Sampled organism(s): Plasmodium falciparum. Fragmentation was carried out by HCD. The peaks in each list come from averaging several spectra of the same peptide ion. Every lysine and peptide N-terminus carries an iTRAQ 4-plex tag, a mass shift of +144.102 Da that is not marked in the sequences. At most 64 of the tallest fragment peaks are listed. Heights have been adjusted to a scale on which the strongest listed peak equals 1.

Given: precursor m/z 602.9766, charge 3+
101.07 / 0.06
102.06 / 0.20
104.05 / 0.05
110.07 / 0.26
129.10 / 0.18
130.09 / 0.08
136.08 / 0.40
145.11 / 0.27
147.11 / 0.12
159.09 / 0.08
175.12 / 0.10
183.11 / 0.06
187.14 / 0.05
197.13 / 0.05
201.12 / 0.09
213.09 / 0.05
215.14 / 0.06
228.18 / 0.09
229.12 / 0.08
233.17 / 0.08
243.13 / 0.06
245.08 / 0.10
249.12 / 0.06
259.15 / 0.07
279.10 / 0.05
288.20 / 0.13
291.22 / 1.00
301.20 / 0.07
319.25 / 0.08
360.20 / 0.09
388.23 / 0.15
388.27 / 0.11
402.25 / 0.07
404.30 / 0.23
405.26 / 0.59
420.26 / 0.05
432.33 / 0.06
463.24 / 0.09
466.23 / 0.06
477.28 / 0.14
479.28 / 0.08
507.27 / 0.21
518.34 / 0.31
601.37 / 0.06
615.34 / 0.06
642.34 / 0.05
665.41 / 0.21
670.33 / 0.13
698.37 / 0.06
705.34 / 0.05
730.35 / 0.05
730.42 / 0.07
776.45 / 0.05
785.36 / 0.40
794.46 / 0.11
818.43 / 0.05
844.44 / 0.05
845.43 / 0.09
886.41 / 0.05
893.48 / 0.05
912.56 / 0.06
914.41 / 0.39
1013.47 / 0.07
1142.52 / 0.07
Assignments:
291.22: y1 +K
405.26: y2 +N
518.34: y3 +L
665.41: y4 +F
794.46: y5 +E
259.15: b1 +N
360.20: b2 +T
507.27: b3 +F
670.33: b4 +Y
785.36: b5 +D
914.41: b6 +E
1013.47: b7 +V
1142.52: b8 +E
388.23: y2-NH3
776.45: y5-H2O
479.28: a3
642.34: a4
886.41: a6
201.12: int(EV-CO)
229.12: int(EV)
245.08: int(DE)
249.12: int(TF)
279.10: int(YD)
102.06: imm(E)
136.08: imm(Y)
145.11: intact tag
Putative peptide: NTFYDEVEFLNK
Reliability: 0.99
Other possibilities: none found
Formula: C78[13C]6H123N17[15N]2O25
Share of listed intensity explained: 62%
Order not shown by the fragments: none